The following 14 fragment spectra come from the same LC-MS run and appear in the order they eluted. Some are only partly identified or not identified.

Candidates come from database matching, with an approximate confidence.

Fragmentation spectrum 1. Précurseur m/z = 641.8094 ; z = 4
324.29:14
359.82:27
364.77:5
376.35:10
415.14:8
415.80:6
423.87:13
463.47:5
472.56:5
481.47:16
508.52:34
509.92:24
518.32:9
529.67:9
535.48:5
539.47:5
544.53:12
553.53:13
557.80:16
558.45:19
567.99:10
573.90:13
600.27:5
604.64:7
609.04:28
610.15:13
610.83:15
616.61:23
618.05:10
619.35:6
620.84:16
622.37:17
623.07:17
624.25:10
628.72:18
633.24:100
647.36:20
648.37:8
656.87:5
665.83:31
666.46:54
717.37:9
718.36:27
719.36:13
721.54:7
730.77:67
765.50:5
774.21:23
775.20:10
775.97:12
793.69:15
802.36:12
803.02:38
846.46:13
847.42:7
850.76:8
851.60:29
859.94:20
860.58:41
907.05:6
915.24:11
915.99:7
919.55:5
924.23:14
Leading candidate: (tmt)-C(cam)QEAQN(deam)GSESEVWTHQSK(tmt)
Est. probability: 0.95
Chemical formula: C101[13C]8H168N28[15N]2O39S
Precursor error: +2.7 ppm
Bonds covered: 12 of 17
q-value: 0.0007
Peak assignments: y4^2 at 364.77, y1 at 376.35, y2 at 463.47, y6^2 at 508.52, b2 at 518.32, y12^3 at 535.48, b9^2 at 618.05, a3 at 619.35, b3 at 647.36, b3 M+1 at 648.37, y9-H2O^2 at 656.87, y9^2 at 665.83, b4 at 718.36, b4 M+1 at 719.36, y10-H2O^2 at 721.54, y10^2 at 730.77, y11^2 at 774.21, y12^2 at 802.36, b5 at 846.46, b5 M+1 at 847.42, y14^2 at 924.23

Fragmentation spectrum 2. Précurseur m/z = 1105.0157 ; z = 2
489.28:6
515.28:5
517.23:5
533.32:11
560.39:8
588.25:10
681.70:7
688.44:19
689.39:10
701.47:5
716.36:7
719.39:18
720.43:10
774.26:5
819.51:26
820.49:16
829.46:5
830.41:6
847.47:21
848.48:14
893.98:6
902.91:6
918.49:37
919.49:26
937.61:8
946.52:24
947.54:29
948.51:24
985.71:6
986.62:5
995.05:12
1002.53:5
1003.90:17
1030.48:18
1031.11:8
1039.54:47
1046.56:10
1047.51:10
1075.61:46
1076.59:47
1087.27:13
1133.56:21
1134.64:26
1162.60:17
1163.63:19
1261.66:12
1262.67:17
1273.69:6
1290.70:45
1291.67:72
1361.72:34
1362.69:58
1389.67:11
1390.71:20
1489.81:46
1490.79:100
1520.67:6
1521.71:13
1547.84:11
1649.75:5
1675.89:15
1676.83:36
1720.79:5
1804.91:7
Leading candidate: (tmt)-MQAQMQQSQ(deam)AQGEQSDAL
Est. probability: 0.35
Alternatives: (tmt)-MQAQMQQ(deam)SQAQGEQSDAL (0.25); (tmt)-MQAQMQ(deam)QSQAQGEQSDAL (0.15); (tmt)-MQAQMQQSQAQ(deam)GEQSDAL (0.05); something else (0.20)
Peak assignments for the leading candidate: b2 at 489.28, y5-H2O at 515.28, y5 at 533.32, b3 at 560.39, b4 at 688.44, b4 M+1 at 689.39, y7-H2O at 701.47, y7 at 719.39, y7 M+1 at 720.43, b5 at 819.51, b5 M+1 at 820.49, y8-H2O at 829.46, y8-NH3 at 830.41, y8 at 847.47, y8 M+1 at 848.48, y9 at 918.49, y9 M+1 at 919.49, b6 at 947.54, y10-NH3 at 1030.48, y10 at 1047.51, b7 at 1075.61, y11 or a8 at 1134.64, b8 at 1162.60, y12 at 1262.67, b9-H2O at 1273.69, b9 at 1291.67, b10 at 1362.69, y13 at 1390.71, b11 at 1490.79, y14 at 1521.71, b12 at 1547.84, y15 at 1649.75, b13 at 1676.83, y16 at 1720.79, b14 at 1804.91

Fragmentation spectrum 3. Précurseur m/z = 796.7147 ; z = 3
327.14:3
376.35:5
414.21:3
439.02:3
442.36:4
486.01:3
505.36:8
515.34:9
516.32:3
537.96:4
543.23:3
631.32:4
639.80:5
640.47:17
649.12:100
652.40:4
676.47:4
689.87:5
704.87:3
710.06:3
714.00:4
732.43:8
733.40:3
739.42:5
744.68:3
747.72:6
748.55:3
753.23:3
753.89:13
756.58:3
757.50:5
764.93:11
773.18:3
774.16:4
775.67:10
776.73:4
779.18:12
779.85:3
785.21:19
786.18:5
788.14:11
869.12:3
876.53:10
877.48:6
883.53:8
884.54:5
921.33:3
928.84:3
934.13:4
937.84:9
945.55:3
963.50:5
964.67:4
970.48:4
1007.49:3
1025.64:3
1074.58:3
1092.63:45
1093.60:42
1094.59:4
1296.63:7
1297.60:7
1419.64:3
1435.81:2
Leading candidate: (tmt)-IAFDAESEPNN(deam)SSGSM(ox)EK(tmt)
Est. probability: 0.65
Alternatives: (tmt)-IAFDAESEPN(deam)NSSGSM(ox)EK(tmt) (0.30)
The doubt is over which residue is modified.
Peak assignments for the leading candidate: y1 at 376.35, y6^2 at 442.36, y2 at 505.36, y10^2 at 649.12, b4 at 676.47, b11^2 at 710.06, y4 at 739.42, b13-H2O^2 at 788.14, b15^2 at 869.12, b6 at 876.53, b6 M+1 at 877.48, y6 at 883.53, y6 M+1 at 884.54, b7-H2O at 945.55, b7 at 963.50, y7 at 970.48, b8-H2O at 1074.58, b8 at 1092.63, y10 at 1296.63, y10 M+1 at 1297.60

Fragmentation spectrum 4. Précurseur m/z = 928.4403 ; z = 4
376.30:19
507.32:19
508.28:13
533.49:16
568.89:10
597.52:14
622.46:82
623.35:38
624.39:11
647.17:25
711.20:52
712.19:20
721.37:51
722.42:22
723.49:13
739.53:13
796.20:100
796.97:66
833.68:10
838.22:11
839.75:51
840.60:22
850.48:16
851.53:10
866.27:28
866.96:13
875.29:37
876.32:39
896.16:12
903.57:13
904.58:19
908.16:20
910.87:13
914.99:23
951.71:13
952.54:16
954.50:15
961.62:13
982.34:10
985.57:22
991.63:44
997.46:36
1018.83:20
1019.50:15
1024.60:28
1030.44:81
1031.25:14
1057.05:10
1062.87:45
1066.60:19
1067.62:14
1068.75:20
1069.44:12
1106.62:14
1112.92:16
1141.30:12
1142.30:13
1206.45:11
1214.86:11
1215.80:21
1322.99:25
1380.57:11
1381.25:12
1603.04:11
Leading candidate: (tmt)-QLPGSHSEAGVQGLSAGDDSGTM(ox)SQDTEVDMK(tmt) isolated at M+2
Est. probability: 0.65
Alternatives: (tmt)-QLPGSHSEAGVQ(deam)GLSAGDDSGTM(ox)SQDTEVDMK(tmt) isolated at M+1 (0.20)
A deamidated peptide is hard to tell from a heavier isotope of the unmodified one.
Peak assignments for the leading candidate: y1 at 376.30, y2 at 507.32, b8^2 at 533.49, b9^2 at 568.89, y3 at 622.46, y3 M+1 at 623.35, b12^2 at 711.20, y4 at 721.37, y4 M+1 at 722.42, b13^2 at 739.53, b14^2 at 796.20, b15^2 at 839.75, y5 at 850.48, y5 M+1 at 851.53, b16^2 at 875.29, b17^2 at 903.57, b19^2 at 1018.83, y7 at 1066.60, y7 M+1 at 1067.62, b22^2 at 1141.30, b23^2 at 1214.86, y24^2 at 1322.99

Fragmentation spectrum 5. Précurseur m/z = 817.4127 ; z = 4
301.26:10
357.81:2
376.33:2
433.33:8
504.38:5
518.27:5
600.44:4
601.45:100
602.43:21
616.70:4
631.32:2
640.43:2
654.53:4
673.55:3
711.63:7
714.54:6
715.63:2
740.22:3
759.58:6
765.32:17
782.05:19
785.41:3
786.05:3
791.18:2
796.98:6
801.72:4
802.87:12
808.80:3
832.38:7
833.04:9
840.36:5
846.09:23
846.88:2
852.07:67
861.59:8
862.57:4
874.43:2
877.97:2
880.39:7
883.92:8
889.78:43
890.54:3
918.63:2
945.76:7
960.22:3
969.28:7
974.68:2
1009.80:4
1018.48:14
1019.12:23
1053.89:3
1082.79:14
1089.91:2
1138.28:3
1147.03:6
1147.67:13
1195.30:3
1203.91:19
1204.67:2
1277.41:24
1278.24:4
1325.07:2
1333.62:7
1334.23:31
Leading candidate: (tmt)-GGPPGQFHDNAN(deam)GGQNGTVQEIM(ox)IPAGK(tmt)
Est. probability: 0.50
Alternatives: (tmt)-GGPPGQFHDNANGGQN(deam)GTVQEIM(ox)IPAGK(tmt) (0.25); (tmt)-GGPPGQFHDN(deam)ANGGQNGTVQEIM(ox)IPAGK(tmt) (0.10); something else (0.15)
The doubt is over which residue is modified.
Peak assignments for the leading candidate: y4^2 at 301.26, y5^2 at 357.81, y1 at 376.33, y2 at 433.33, y4 at 601.45, y4 M+1 at 602.43, b11^2 at 654.53, y5 at 714.54, y5 M+1 at 715.63, b15^2 at 833.04, y6 at 861.59, y6 M+1 at 862.57, b16^2 at 889.78, b17^2 at 918.63, y7 at 974.68, b19^2 at 1018.48, b20^2 at 1082.79, b21^2 at 1147.03, b22^2 at 1203.91, b23^2 at 1277.41, b24^2 at 1333.62

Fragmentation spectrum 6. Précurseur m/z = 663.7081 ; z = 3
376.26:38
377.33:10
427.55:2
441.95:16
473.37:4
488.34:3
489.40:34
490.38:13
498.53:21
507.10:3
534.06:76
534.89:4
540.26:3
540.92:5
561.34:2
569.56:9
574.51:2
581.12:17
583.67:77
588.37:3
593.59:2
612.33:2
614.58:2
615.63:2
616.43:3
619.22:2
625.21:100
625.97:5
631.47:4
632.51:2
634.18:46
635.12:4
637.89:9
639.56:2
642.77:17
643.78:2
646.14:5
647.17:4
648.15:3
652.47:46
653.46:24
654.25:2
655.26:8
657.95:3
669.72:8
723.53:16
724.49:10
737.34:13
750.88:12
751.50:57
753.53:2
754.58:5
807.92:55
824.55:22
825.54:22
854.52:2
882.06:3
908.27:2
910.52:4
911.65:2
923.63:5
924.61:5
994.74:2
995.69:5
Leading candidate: (tmt)-EEQHQ(deam)LAVTAYLK(tmt)
Est. probability: 0.85
Alternatives: (tmt)-EEQ(deam)HQLAVTAYLK(tmt) (0.15)
The doubt is over which residue is modified.
Chemical formula: C84[13C]8H147N19[15N]2O27
Precursor error: +2.0 ppm
Bonds covered: 10 of 12
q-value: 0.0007
Peak assignments for the leading candidate: y1 at 376.26, b5^2 at 441.95, b2 at 488.34, y2 at 489.40, y2 M+1 at 490.38, b6^2 at 498.53, b7^2 at 534.06, b8^2 at 583.67, a3 at 588.37, b3 at 616.43, b9^2 at 634.18, y3 at 652.47, y3 M+1 at 653.46, y4 at 723.53, b11^2 at 750.88, y11^2 at 751.50, b12^2 at 807.92, y5 at 824.55, y6 at 923.63, y7 at 994.74

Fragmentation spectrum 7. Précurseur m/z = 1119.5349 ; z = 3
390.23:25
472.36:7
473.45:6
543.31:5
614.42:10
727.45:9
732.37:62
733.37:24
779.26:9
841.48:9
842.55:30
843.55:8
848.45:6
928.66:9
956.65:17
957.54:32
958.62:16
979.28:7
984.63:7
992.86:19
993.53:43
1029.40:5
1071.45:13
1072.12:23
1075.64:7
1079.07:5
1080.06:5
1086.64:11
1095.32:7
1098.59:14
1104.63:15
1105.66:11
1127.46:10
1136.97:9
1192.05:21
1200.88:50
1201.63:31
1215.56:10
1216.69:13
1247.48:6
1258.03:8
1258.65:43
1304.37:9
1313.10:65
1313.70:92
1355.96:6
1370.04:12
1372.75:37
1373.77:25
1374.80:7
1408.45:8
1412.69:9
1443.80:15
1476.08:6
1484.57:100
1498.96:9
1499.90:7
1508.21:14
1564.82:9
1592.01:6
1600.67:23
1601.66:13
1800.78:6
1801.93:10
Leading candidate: (tmt)-LQ(deam)AALDDEEAGGRPAMEPGNGSLDLGGDSAGR
Est. probability: 0.95
Chemical formula: C134[13C]4H223N40[15N]O54S
Precursor error: +1.2 ppm
Bonds covered: 17 of 31
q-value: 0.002
Peak assignments: y4 at 390.23, b2 at 472.36, b3 at 543.31, b4 at 614.42, b5 at 727.45, y8 at 732.37, y8 M+1 at 733.37, b13^2 at 779.26, b6 at 842.55, b16^2 at 928.66, b7 at 957.54, b7 M+1 at 958.62, y20^2 at 979.28, b17^2 at 992.86, y23^2 at 1071.45, b8 at 1086.64, y12 at 1104.63, y12 M+1 at 1105.66, y25^2 at 1200.88, y13-NH3 at 1201.63, b9 at 1215.56, y26^2 at 1258.03, b24-H2O^2 at 1304.37, b24^2 at 1313.10, b25^2 at 1370.04, y15 at 1372.75, y15 M+1 at 1373.77, b28^2 at 1484.57, b31^2 at 1592.01, y19 at 1800.78

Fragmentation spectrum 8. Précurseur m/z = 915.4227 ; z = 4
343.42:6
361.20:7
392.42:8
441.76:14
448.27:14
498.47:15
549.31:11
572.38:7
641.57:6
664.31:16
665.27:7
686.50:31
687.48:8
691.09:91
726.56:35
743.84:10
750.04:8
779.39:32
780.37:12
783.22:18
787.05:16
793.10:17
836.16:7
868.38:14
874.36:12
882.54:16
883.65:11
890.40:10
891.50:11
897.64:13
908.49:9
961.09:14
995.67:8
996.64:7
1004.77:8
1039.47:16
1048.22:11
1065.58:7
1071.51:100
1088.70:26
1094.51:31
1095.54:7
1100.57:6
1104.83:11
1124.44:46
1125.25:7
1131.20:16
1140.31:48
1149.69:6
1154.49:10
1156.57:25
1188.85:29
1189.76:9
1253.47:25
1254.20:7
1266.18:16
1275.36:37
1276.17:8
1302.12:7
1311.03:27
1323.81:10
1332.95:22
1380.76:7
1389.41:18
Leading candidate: (tmt)-ITQNPVIN(deam)GNVALSDGHNTAEEDMEDDTSWR
Est. probability: 0.80
Alternatives: (tmt)-ITQNPVINGN(deam)VALSDGHNTAEEDMEDDTSWR (0.15)
The doubt is over which residue is modified.
Peak assignments for the leading candidate: b1 at 343.42, y2 at 361.20, b6^2 at 441.76, y3 at 448.27, b7^2 at 498.47, y4 at 549.31, b3 at 572.38, y5 at 664.31, y5 M+1 at 665.27, b4 at 686.50, b4 M+1 at 687.48, b11^2 at 691.09, b12^2 at 726.56, y6 at 779.39, y6 M+1 at 780.37, b6 at 882.54, b6 M+1 at 883.65, y7-H2O at 890.40, y7 at 908.49, b7 at 995.67, y17^2 at 1004.77, y8 at 1039.47, y18^2 at 1048.22, b19^2 at 1088.70, y19^2 at 1104.83, b20^2 at 1124.44, y20-H2O^2 at 1131.20, y20^2 at 1140.31, b9-H2O at 1149.69, y9 at 1154.49, b21^2 at 1188.85, b22^2 at 1253.47, y23-H2O^2 at 1266.18, y23^2 at 1275.36, b23^2 at 1311.03, y24^2 at 1332.95, b11 at 1380.76, y25^2 at 1389.41

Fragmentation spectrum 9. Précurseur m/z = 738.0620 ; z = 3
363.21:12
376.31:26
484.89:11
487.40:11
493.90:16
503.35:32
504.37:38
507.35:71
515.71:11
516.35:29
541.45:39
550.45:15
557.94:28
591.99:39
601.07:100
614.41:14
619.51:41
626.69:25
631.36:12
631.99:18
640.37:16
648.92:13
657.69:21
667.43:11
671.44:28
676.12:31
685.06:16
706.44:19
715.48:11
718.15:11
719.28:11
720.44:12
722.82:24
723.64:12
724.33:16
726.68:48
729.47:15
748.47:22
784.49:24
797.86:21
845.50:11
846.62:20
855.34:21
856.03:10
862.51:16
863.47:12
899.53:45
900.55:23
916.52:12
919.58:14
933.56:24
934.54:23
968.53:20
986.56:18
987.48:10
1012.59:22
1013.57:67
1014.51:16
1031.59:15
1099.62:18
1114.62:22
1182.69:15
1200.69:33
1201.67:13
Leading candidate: (tmt)-C(cam)IPALDSLT(-h2o)PANEDQK(tmt)
Est. probability: 0.75
Alternatives: (tmt)-C(cam)IPALDS(-h2o)LTPANEDQK(tmt) (0.10); something else (0.15)
The doubt is over which residue is modified.
Peak assignments for the leading candidate: y1 at 376.31, y2-NH3 at 487.40, b2 at 503.35, y2 at 504.37, b8-H2O^2 at 541.45, b8^2 at 550.45, b9^2 at 591.99, y3 at 619.51, b10-H2O^2 at 631.36, b10^2 at 640.37, y10^2 at 657.69, b4 at 671.44, b11^2 at 676.12, y4 at 748.47, b5 at 784.49, y5-NH3 at 845.50, y5 at 862.51, b6 at 899.53, b6 M+1 at 900.55, y6-NH3 at 916.52, y6 at 933.56, b7-H2O at 968.53, b7 at 986.56, b7 M+1 at 987.48, y7-H2O at 1012.59, y7-NH3 at 1013.57, y7-NH3 M+1 at 1014.51, b8 at 1099.62, b9 at 1182.69

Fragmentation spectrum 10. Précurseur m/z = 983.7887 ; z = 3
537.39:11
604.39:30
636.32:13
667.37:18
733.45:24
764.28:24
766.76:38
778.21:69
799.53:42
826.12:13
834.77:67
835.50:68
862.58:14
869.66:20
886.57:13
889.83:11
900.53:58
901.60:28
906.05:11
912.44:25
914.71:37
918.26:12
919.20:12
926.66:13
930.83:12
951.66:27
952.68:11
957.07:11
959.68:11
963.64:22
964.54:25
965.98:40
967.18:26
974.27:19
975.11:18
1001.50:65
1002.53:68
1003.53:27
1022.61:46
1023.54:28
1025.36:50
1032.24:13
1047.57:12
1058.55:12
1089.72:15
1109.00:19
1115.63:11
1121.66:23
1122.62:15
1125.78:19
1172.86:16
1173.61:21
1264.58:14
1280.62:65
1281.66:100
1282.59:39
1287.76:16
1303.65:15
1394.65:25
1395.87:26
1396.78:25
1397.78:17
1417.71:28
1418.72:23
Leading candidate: (tmt)-C(cam)FVYSN(deam)GLMDHLC(cam)VC(cam)EEGGNK(tmt) isolated at M+1
Est. probability: 0.90
Chemical formula: C119[13C]8H196N30[15N]2O40S4
Bonds covered: 14 of 20
Peak assignments: b2 at 537.39, y4 at 604.39, b3 at 636.32, y5 at 733.45, y11^2 at 766.76, b11^2 at 778.21, b4 at 799.53, b12^2 at 834.77, y6 at 862.58, b5 at 886.57, b13^2 at 914.71, b6 at 1001.50, y7 at 1022.61, y7 M+1 at 1023.54, y16^2 at 1032.24, b7 at 1058.55, y8 at 1121.66, y8 M+1 at 1122.62, y9-NH3 at 1264.58, y9 at 1281.66, y9 M+1 at 1282.59, y10 at 1394.65, b10 at 1417.71, b10 M+1 at 1418.72

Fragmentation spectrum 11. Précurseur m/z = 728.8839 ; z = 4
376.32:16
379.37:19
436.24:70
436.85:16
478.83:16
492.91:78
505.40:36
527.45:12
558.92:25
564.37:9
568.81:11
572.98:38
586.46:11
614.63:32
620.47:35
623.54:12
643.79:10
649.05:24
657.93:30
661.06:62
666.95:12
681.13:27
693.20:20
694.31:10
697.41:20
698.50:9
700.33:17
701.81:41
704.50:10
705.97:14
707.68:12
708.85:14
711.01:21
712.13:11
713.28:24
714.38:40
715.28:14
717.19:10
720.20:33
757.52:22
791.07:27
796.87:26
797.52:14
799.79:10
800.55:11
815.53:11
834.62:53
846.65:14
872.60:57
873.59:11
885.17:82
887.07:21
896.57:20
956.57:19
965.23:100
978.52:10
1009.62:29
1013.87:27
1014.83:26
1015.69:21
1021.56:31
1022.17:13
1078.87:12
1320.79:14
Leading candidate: (tmt)-NLYHNLC(cam)TSLFPTIHGNDE(-h2o)VK(tmt)
Est. probability: 0.45
Alternatives: (tmt)-NLYHNLC(cam)TSLFPTIHGND(-h2o)EVK(tmt) (0.40)
The doubt is over which residue is modified.
Peak assignments for the leading candidate: y1 at 376.32, b4^2 at 379.37, b5^2 at 436.24, b6^2 at 492.91, y7^2 at 505.40, b7^2 at 572.98, y3 at 586.46, b3 at 620.47, b8^2 at 623.54, y10^2 at 661.06, b9^2 at 666.95, b16^3 at 700.33, b4 at 757.52, y12^2 at 791.07, b11^2 at 796.87, y5 at 815.53, y13^2 at 834.62, y6 at 872.60, y6 M+1 at 873.59, y14^2 at 885.17, b13-H2O^2 at 887.07, y15^2 at 965.23, y7 at 1009.62, y17^2 at 1078.87, y10 at 1320.79

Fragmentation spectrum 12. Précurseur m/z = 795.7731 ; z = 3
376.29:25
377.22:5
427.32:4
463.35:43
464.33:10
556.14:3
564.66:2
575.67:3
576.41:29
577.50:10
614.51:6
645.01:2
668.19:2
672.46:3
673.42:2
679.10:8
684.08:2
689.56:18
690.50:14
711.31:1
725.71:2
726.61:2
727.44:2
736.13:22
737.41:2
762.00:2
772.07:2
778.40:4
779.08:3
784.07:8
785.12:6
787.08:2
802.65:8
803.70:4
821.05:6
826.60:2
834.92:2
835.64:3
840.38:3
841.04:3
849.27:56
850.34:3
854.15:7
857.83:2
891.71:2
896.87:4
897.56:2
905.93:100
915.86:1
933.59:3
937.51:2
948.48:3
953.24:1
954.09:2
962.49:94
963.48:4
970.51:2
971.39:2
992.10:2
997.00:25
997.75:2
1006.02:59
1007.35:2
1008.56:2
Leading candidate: (tmt)-SN(deam)HSAQDSAVENLLLLSK(tmt)
Est. probability: 0.80
Alternatives: (tmt)-SNHSAQ(deam)DSAVENLLLLSK(tmt) (0.15)
The doubt is over which residue is modified.
Peak assignments for the leading candidate: y1 at 376.29, y1 M+1 at 377.22, y2 at 463.35, y2 M+1 at 464.33, y3 at 576.41, y3 M+1 at 577.50, b10^2 at 614.51, y4-NH3 at 672.46, y4 at 689.56, b12^2 at 736.13, y5 at 802.65, y5 M+1 at 803.70, b14^2 at 849.27, b15^2 at 905.93, b16^2 at 962.49, b17-NH3^2 or b17-H2O^2 at 997.00

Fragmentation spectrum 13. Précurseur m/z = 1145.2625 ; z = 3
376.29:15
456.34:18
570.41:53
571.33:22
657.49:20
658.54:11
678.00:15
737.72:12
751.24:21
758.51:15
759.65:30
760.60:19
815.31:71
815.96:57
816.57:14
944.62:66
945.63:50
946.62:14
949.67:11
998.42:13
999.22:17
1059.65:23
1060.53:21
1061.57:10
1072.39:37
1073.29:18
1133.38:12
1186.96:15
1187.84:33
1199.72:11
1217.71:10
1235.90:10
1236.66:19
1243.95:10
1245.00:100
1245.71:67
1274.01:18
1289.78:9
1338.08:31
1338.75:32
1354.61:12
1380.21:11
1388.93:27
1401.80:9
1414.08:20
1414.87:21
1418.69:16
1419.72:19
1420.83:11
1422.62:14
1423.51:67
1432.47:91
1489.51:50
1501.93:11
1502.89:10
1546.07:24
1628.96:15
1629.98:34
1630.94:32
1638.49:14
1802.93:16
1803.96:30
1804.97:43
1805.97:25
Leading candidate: (tmt)-ILPVYEQ(deam)GSHFQPSTVEMVDGETSPPK(tmt) isolated at M+2
Est. probability: 0.55
Alternatives: (tmt)-ILPVYEQGSHFQPSTVEMVDGETSPPK(tmt) isolated at M+3 (0.30)
A deamidated peptide is hard to tell from a heavier isotope of the unmodified one.
Peak assignments for the leading candidate: y1 at 376.29, b2 at 456.34, y3 at 570.41, y3 M+1 at 571.33, y4 at 657.49, y4 M+1 at 658.54, b10^2 at 678.00, y5 at 758.51, y12^2 at 759.65, y7 or b6 at 944.62, y8 at 1059.65, b17^2 at 1072.39, b9-H2O at 1199.72, b9 at 1217.71, b20-H2O^2 or y21-H2O^2 at 1235.90, b20^2 or y21^2 at 1245.00, y10 at 1289.78, b22^2 at 1338.08, y11-NH3 at 1401.80, y11 at 1418.69, b11 at 1501.93, b11 M+1 at 1502.89, b12 at 1629.98, b12 M+1 at 1630.94, y15 at 1802.93

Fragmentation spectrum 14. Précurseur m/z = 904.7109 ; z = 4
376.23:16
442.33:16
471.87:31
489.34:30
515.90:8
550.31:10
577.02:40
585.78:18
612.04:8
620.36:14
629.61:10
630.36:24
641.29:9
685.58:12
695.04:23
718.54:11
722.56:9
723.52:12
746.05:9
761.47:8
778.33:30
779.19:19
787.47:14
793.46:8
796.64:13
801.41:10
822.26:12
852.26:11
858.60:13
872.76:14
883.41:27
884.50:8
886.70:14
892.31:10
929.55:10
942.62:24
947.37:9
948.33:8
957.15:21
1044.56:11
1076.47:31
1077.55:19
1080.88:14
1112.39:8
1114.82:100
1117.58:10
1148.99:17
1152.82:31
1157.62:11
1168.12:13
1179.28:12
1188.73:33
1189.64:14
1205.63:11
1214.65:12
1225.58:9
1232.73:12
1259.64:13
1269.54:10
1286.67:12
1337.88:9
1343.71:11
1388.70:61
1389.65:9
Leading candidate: (tmt)-EEEGLAN(deam)GSAAEPAM(ox)PNTYGVEPLPQEVLK(tmt)
Est. probability: 0.85
Alternatives: something else (0.15)
Chemical formula: C152[13C]8H253N35[15N]2O55S
Precursor error: +2.1 ppm
Bonds covered: 12 of 29
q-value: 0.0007
Peak assignments: y1 at 376.23, y6^2 at 471.87, y2 at 489.34, y8^2 at 577.02, b5 at 787.47, b6 at 858.60, y6 at 942.62, y15^2 at 957.15, y18^2 at 1114.82, b9 at 1117.58, y8 at 1152.82, b21^2 at 1168.12, y19^2 at 1179.28, b10 at 1188.73, b10 M+1 at 1189.64, y20^2 at 1214.65, b22^2 at 1232.73, b11 at 1259.64, b24^2 at 1337.88, b12 at 1388.70, b12 M+1 at 1389.65

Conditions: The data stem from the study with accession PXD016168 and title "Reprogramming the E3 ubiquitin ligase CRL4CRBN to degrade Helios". organism=Homo sapiens. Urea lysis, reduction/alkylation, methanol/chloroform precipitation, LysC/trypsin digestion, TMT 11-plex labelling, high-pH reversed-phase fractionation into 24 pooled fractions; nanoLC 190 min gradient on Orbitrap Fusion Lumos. The sample: run type: fraction series; strain: Jurkat; material: cells; health: T-cell acute lymphoblastic leukemia cell line; time: 4 hours; tmt channels: vehicle (DMSO) x3, ALV1 1 µM, ALV2 1 µM; fraction: 10. The digest was prepared with trypsin. MS/MS on Orbitrap Fusion Lumos, fragmentation by CID. Fragments were measured at unit resolution, so match them within 0.5 m/z.